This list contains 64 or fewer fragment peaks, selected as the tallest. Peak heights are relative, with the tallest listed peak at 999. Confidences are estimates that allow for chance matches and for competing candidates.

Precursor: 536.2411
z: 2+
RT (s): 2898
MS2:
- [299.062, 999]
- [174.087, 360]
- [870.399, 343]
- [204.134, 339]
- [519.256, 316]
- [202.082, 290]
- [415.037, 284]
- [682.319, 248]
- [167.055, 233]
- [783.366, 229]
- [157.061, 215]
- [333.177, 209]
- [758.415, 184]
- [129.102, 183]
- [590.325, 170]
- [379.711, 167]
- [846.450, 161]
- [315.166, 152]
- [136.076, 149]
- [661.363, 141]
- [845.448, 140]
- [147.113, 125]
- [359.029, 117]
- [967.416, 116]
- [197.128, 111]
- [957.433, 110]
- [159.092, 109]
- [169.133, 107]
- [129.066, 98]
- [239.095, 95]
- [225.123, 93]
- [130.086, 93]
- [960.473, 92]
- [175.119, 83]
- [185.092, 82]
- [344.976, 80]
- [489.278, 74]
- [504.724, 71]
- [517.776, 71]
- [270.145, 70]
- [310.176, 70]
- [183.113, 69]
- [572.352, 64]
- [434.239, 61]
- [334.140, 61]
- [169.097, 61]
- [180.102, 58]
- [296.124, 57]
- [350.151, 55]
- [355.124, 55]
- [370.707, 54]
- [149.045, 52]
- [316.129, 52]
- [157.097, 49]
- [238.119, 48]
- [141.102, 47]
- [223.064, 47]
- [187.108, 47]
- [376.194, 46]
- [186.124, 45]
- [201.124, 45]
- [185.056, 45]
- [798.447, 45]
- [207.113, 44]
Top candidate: NSSTYWEGK (confident)
PTMs: none
Calculated monoisotopic mass: 1070.4669 Da
Mass error: +0.7 ppm
Intensity explained: 39%
Organism: Homo sapiens
Neutral mass: 1070.468 Da
Residues the ladder does not order: none
Marked peaks:
129.10 → y1-H2O
130.09 → y1-NH3
136.08 → Y immonium
147.11 → y1
159.09 → W immonium
174.09 → a2
185.06 → b2-NH3
186.12 → y2-H2O
187.11 → y2-NH3
202.08 → b2
204.13 → y2
315.17 → y3-H2O
333.18 → y3
519.26 → y4
682.32 → y5
783.37 → y6
870.40 → y7
957.43 → y8

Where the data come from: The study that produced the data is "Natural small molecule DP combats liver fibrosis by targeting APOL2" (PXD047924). Source species: Homo sapiens. Sample conditions: strain: LX-2; material: hepatic stellate cell lysate (in vitro labeling); comparison: 10 µM DP-PT probe versus no-probe control. Protease for the digest: trypsin. The peptide ions were fragmented by HCD; the mass spectrometer was Q Exactive.